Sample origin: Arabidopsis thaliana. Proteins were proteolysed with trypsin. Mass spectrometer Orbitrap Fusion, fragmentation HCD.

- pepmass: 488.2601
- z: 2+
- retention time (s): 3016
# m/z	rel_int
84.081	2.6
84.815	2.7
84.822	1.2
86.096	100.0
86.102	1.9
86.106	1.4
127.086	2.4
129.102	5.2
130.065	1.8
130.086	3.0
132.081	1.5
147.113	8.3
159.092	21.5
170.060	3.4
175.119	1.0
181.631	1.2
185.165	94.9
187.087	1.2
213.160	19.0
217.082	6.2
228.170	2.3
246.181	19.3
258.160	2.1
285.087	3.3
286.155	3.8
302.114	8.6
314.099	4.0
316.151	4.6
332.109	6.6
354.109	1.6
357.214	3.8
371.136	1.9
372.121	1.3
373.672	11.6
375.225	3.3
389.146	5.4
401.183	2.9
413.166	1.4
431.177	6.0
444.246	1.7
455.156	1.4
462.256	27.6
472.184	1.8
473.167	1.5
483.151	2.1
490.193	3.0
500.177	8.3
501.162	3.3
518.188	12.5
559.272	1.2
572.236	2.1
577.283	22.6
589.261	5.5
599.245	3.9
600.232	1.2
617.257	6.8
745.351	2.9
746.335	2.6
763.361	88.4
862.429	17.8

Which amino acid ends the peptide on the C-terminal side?
Lysine (K).

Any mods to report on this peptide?
No, there is none to report.

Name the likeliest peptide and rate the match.
IVWDSEVK - confident

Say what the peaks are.
84.08 is K-NH3 immonium, 86.10 is L/I immonium, 129.10 is y1-H2O, 130.09 is y1-NH3, 147.11 is y1, 159.09 is W immonium, 185.17 is a2, 213.16 is b2, 217.08 is SE internal, 228.17 is y2-H2O, 246.18 is y2, 258.16 is VW-CO internal, 286.16 is VW internal, 302.11 is WD internal, 314.10 is DSE-H2O internal, 316.15 is SEV internal, 332.11 is DSE internal, 357.21 is y3-H2O, 371.14 is WDS-H2O internal, 373.67 is y6-NH3++, 375.23 is y3, 389.15 is WDS internal, 401.18 is VWD internal, 431.18 is DSEV internal, 444.25 is y4-H2O, 462.26 is y4, 518.19 is WDSE internal, 559.27 is y5-H2O, 577.28 is y5, 745.35 is y6-H2O, 746.34 is y6-NH3, 763.36 is y6, 862.43 is y7

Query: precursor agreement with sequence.
The theoretical value, m/z 488.2609, yields a relative error of -1.7 ppm.

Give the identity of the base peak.
m/z: 86.096 | Ion: L/I immonium | Description: the immonium ion of leucine or isoleucine

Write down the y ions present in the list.
y1, y2, y3, y4, y5, y6 and y7.

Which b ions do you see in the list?
b2.